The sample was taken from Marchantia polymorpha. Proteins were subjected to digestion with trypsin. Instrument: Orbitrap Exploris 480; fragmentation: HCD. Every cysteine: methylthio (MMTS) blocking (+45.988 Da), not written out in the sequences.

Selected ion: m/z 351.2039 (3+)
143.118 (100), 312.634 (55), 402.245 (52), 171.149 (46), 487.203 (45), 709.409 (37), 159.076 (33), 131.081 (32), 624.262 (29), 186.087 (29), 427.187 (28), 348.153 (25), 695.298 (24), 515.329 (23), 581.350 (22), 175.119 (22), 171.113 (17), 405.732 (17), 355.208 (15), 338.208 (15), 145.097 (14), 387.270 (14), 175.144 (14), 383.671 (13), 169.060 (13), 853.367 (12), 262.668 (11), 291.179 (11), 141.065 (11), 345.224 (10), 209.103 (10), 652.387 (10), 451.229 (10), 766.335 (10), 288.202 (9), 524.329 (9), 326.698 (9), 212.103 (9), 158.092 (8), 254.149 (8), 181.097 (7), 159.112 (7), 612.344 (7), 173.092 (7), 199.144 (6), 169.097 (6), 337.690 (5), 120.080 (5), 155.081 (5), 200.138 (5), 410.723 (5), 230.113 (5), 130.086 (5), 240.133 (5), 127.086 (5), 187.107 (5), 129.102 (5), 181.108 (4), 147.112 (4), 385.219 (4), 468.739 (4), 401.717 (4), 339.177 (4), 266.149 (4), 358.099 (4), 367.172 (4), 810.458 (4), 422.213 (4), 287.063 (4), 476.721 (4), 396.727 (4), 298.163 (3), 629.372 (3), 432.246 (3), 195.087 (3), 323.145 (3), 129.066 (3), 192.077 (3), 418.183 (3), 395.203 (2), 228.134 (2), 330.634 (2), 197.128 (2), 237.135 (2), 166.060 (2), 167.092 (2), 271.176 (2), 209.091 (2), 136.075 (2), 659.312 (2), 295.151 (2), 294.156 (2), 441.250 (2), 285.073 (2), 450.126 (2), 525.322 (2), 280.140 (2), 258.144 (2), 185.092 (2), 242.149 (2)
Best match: GIATGAGHVIR
Match confidence: 0.99
Mods: none; Precursor error: -3.4 ppm; Stretches of unproven order: G1-I2
Peak labels: 143.12 is a2 | 158.09 is y1-NH3 | 171.11 is b2 | 175.12 is y1 | 186.09 is int. GAG | 212.10 is int. ATG-H2O | 230.11 is int. ATG | 242.15 is b3 | 262.67 is y4 2+ | 271.18 is y2-NH3 | 288.20 is y2 | 291.18 is y5 2+ | 294.16 is int. GHV | 323.15 is int. GAGH | 326.70 is y6 2+ | 355.21 is y7 2+ | 387.27 is y3 | 396.73 is y8-H2O 2+ | 405.73 is y8 2+ | 432.25 is y9-H2O 2+ | 441.25 is y9 2+ | 524.33 is y4 | 581.35 is y5 | 652.39 is y6 | 709.41 is y7 | 810.46 is y8